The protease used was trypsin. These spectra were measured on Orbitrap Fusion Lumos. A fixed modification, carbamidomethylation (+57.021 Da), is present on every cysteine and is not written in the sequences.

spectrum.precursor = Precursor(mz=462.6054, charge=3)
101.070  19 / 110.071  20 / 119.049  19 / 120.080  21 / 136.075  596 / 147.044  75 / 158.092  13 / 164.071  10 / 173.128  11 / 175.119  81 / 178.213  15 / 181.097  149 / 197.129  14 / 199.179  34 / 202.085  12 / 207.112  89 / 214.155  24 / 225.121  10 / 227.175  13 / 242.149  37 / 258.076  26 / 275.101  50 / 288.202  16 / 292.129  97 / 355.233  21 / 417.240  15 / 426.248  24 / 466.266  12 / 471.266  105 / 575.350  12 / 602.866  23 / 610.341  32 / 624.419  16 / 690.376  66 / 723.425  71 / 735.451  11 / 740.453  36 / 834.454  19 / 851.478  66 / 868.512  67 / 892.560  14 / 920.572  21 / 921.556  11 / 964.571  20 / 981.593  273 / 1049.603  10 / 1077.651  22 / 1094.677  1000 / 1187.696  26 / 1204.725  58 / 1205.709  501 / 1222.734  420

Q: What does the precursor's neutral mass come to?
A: The neutral mass is 1384.794 Da, from (m/z − 1.00728) × 3.

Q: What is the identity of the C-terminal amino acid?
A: Arginine (R).

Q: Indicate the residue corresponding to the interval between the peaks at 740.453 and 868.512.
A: The peaks are 128.059 apart, matching glutamine (Q) with residue mass 128.059.

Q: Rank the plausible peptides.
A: YQLLQLRPAQR
Reliability: 0.99
Other possibilities: none in contention

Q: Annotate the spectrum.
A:
101.070	Imm-Q
136.075	Imm-Y
158.092	y1-NH3
175.119	y1
199.179	int. LL-CO
214.155	int. QL-CO
227.175	int. LL
242.149	int. QL
275.101	b2-NH3
292.129	b2
355.233	int. QLL
426.248	y7-NH3^2
471.266	y4
610.341	y5-NH3
723.425	y6-NH3
740.453	y6
851.478	y7-NH3
868.512	y7
964.571	y8-NH3
981.593	y8
1077.651	y9-NH3
1094.677	y9
1205.709	y10-NH3
1222.734	y10

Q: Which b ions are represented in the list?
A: b2.

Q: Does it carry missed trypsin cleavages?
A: There are none.

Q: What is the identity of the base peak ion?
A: At m/z 1094.677: y9, corresponding to the last 9 residues (LLQLRPAQR), charge 1+.